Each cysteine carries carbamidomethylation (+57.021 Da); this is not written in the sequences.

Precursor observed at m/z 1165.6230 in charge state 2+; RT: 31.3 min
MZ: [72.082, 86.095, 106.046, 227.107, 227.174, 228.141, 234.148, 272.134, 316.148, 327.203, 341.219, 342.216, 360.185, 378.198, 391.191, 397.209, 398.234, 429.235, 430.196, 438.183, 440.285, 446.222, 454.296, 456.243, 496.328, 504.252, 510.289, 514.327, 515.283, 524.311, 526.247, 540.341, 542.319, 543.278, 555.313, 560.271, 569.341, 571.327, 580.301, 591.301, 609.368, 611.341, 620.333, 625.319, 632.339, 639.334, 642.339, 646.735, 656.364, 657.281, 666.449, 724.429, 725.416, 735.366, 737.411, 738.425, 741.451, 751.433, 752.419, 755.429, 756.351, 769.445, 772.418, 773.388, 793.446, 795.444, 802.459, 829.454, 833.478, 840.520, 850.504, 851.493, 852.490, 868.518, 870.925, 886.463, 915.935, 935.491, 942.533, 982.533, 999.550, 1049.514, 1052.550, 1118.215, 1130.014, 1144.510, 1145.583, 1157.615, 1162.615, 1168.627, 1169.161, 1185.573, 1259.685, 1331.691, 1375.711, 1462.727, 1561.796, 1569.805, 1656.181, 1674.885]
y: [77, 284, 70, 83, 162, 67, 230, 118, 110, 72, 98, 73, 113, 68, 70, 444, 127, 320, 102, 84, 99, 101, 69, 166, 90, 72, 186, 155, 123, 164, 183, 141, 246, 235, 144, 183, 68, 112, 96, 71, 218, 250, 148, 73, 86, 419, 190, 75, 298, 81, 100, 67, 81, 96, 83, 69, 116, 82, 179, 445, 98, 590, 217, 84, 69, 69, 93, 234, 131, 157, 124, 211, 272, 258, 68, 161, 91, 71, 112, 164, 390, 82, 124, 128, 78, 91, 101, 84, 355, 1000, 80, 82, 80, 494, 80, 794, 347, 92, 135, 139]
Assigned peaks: 1168.627 [y10+], 1462.727 [y12+], 769.445 [b7+], 1331.691 [y11+], 397.209 [y3+], 639.334 [b6-NH3+], 999.550 [b9+], 1162.615 [b10+], 1561.796 [y13+], 429.235 [b4+], 656.364 [b6+], 86.095 [Imm-L/I], 868.518 [b8+], 542.319 [b5+], 829.454 [y7+], 234.148 [y2+], 609.368 [y5+], 772.418 [y6+], 851.493 [b8-NH3+], 510.289 [y4+], 560.271 [internal-PELGY], 752.419 [b7-NH3+], 456.243 [internal-DLNL], 982.533 [b9-NH3+], 524.311 [b5-H2O+], 227.174 [b2+], 886.463 [y15-NH3++], 840.520 [a8+], 514.327 [a5+], 1674.885 [y14+], 1052.550 [y18++], 850.504 [b8-H2O+], 741.451 [a7+], 942.533 [y8+], 430.196 [internal-SDLN], 1145.583 [b10-NH3+], 440.285 [internal-LNLV], 341.219 [internal-LNL], 751.433 [b7-H2O+], 1259.685 [b11+], 72.082 [Imm-V], 327.203 [internal-NLV]
Suggested sequence: ILSDLNLVMYPELGYVIYSK - very high
Precursor mass error: +1.5 ppm
Protein: F-actin-capping protein subunit alpha (LOC111773936, A0A3Q2HB92)
Neutral mass: 2329.231 Da
Stretches of unproven order: S3-D4, S19-K20

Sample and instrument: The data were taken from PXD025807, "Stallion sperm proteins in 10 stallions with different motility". Species: Equus caballus. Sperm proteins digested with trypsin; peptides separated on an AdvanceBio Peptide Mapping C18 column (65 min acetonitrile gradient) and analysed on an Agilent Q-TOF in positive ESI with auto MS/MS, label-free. Sample details: material: spermatozoa; method: reversed-phase UHPLC, positive ESI, Q-TOF, auto MS/MS, label-free. The proteins were cleaved with trypsin. Fragmentation technique: CID.